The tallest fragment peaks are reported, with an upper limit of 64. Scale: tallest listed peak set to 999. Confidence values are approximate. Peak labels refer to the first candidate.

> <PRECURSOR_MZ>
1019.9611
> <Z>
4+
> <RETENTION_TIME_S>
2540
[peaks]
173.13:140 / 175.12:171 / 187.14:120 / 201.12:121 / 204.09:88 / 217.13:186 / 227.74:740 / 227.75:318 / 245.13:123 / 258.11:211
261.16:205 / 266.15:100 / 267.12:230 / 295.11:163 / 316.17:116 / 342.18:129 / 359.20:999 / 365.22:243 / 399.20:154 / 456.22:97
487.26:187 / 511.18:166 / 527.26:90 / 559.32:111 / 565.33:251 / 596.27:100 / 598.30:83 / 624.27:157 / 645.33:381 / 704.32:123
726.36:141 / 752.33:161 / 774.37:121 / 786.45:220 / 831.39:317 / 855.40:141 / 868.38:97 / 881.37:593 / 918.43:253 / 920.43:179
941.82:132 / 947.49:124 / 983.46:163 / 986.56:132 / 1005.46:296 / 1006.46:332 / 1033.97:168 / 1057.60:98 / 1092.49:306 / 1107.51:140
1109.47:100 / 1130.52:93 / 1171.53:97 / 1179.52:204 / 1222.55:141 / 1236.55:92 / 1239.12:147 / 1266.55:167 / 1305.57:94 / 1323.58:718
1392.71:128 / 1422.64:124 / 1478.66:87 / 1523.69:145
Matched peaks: 175.12 y1 +R, 359.20 y3 +PS, 487.26 y4 +Q, 645.33 y6 +GT, 774.37 y7 +E, 831.39 y8 +G, 918.43 y9 +S, 1005.46 y10 +S, 1092.49 y11 +S, 1179.52 y12 +S, 1266.55 y13 +S, 1323.58 y14 +G, 1422.64 y15 +V, 1523.69 y16 +T, 1033.97 y22 2+, 1107.51 y23 2+ +F, 1171.53 y24 2+ +Q, 295.11 b2 +MY, 511.18 b4 +TD, 624.27 b5 +I, 752.33 b6 +Q, 881.37 b7 +E, 1109.47 b9 +PM, 1222.55 b10 +L, 1478.66 b13 +NAA, 342.18 y3-NH3, 1305.57 y14-H2O, 267.12 a2, 596.27 a5, 173.13 internal TV-CO, 201.12 internal TV, 217.13 internal PF-CO, 245.13 internal PF, 258.11 internal QE, 316.17 internal PFA, 527.26 internal PMLNA, 598.30 internal PMLNAA, 1006.46 y10 iso1
Likeliest peptide: MYTDIQEPMLNAAQEQFGGNPFATVGSSSSSGEGTQPSR, 99%
Modifications: none | Chemical formula: C171H262N48O64S2 | Theoretical neutral mass: 4075.8164 Da | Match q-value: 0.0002 | Measured neutral mass: 4075.815 Da | Stretches of unproven order: M1-Y2, T3-D4, P8-M9, N11-A13, Q14-E15, G18-A23, G34-T35, P37-S38

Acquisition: Protease used: trypsin. Note that fragmentation was by HCD.